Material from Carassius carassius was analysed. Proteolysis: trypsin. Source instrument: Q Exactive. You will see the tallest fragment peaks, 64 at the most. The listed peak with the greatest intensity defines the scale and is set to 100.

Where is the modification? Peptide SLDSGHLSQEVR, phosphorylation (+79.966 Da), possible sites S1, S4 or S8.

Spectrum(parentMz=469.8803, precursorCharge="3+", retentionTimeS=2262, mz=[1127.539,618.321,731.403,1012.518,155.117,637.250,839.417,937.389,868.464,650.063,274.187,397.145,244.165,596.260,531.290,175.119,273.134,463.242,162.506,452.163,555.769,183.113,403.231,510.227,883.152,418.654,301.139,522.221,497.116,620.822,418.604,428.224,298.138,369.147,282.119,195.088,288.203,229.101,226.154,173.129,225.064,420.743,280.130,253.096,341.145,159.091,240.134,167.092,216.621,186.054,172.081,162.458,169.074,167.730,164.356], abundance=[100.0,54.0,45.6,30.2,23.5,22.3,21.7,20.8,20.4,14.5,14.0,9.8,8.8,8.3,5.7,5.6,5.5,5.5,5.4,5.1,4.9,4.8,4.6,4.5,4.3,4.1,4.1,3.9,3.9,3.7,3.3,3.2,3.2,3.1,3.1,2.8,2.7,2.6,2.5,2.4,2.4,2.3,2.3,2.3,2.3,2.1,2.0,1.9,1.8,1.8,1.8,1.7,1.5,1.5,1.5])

Position of the modification: S1. Written out: S[Phospho]LDSGHLSQEVR. The evidence from y11++ at 620.822, y9 at 1012.518 and y10 at 1127.539 fits S1 and not S4. Compatible with y5 at 618.321, y6 at 731.403 and y10 at 1127.539: S1. Not compatible: S8.

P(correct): 0.99
Identified fragments: 167.092 is internal GH-CO, 175.119 is y1, 183.113 is b2-H3PO4, 195.088 is internal GH, 253.096 is a2, 274.187 is y2, 282.119 is internal SGH, 298.138 is b3-H3PO4, 397.145 is internal DSGH, 403.231 is y3, 463.242 is y8++, 531.290 is y4, 555.769 is y10-NH3++, 618.321 is y5, 620.822 is y11++, 731.403 is y6, 868.464 is y7, 1012.518 is y9, 1127.539 is y10